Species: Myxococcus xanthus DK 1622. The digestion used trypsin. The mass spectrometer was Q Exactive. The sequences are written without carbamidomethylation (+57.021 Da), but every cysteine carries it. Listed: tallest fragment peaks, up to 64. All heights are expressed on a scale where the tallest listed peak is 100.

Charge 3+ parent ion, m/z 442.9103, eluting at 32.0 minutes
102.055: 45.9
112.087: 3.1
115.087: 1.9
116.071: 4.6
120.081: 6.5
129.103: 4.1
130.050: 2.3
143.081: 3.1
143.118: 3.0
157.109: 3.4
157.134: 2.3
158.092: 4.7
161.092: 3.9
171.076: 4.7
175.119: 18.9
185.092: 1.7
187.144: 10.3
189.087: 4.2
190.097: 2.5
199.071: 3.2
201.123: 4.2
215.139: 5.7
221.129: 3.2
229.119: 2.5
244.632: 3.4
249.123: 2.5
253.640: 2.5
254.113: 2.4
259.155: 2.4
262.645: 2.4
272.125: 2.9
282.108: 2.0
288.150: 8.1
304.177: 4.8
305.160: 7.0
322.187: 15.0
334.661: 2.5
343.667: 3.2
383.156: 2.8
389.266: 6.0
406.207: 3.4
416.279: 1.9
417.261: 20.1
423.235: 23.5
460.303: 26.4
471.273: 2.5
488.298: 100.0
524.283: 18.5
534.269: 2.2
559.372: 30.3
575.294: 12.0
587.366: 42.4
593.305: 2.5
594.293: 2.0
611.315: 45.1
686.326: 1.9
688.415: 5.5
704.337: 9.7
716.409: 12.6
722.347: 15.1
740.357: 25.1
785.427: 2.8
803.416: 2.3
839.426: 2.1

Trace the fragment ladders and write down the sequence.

The 3+ precursor ion, m/z 442.9103, has neutral mass 1325.709 Da.

y ladder (C-terminus first), start = water + proton (19.018):
y1 175.119: +156.101 = R
y2 322.187: +147.068 = F
y3 423.235: +101.048 = T
y4 524.283: +101.048 = T
y5 611.315: +87.032 = S
y6 740.357: +129.042 = E
y7 839.426: +99.069 = V
Taking the last y ion from MH+ leaves 487.29 = an unassigned stretch

b series, N-terminal residue first, counted from a proton (1.007):
b2 304.177: +303.170 = a mass that would fit F + R
b3 417.261: +113.084 = L/I
b4 488.298: +71.037 = A
b5 587.366: +99.068 = V
b6 716.409: +129.043 = E

These steps get as far as [303.170]LAVESTTFR, leaving the gaps open. Leu and Ile weigh the same, so both are written L.

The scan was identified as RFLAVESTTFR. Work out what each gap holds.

303.170 Da is RF, whose residues add up to 303.170.
The peptide's calculated mass is 1325.709 Da.

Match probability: 99%
Marked peaks: [(488.298, "b4"), (102.055, "E immonium"), (611.315, "y5"), (587.366, "b5"), (559.372, "a5"), (460.303, "a4"), (740.357, "y6"), (423.235, "y3"), (417.261, "b3"), (175.119, "y1"), (524.283, "y4"), (722.347, "y6-H2O"), (322.187, "y2"), (716.409, "b6"), (305.160, "y2-NH3"), (120.081, "F immonium"), (389.266, "a3"), (688.415, "a6"), (304.177, "b2"), (171.076, "int ST-H2O"), (158.092, "y1-NH3"), (201.123, "int VE-CO"), (189.087, "int ST"), (161.092, "int ST-CO"), (157.109, "y1-H2O"), (406.207, "y3-NH3"), (221.129, "int TF-CO"), (112.087, "R-NH3 immonium"), (785.427, "b7-H2O"), (249.123, "int TF"), (593.305, "y5-H2O"), (471.273, "b4-NH3"), (229.119, "int VE"), (253.640, "y4-H2O^2"), (262.645, "y4^2"), (839.426, "y7"), (594.293, "y5-NH3")]